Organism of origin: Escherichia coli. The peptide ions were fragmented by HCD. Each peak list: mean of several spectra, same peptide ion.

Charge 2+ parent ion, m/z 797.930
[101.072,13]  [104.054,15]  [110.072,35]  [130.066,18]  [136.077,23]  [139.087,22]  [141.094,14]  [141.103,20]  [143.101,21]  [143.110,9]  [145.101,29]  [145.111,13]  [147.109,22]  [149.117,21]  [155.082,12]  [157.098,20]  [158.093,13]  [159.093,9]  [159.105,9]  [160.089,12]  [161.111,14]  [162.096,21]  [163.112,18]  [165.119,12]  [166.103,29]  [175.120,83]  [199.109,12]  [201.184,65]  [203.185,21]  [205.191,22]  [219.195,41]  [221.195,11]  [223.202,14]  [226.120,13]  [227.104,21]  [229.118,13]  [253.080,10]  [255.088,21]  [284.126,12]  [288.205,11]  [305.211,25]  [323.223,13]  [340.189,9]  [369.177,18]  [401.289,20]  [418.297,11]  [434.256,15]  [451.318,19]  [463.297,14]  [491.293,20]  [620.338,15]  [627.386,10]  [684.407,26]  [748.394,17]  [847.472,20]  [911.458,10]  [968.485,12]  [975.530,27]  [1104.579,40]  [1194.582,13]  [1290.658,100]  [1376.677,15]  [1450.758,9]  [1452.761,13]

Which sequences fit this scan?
{"[iTRAQ8plex]-WEQYGPELLR": "99%"}

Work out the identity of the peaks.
{"y1": 175.120, "y2": 288.205, "y3": 401.289, "y5": 627.386, "y6": 684.407, "y7": 847.472, "y8": 975.530, "y9": 1104.579, "b1": 491.293, "b2": 620.338, "b3": 748.394, "b4": 911.458, "b5": 968.485, "b7": 1194.582, "y1-NH3": 158.093, "a1": 463.297, "internal GPE": 284.126, "internal PEL": 340.189, "immonium Q": 101.072, "immonium Y": 136.077, "immonium W": 159.093, "intact tag": 305.211}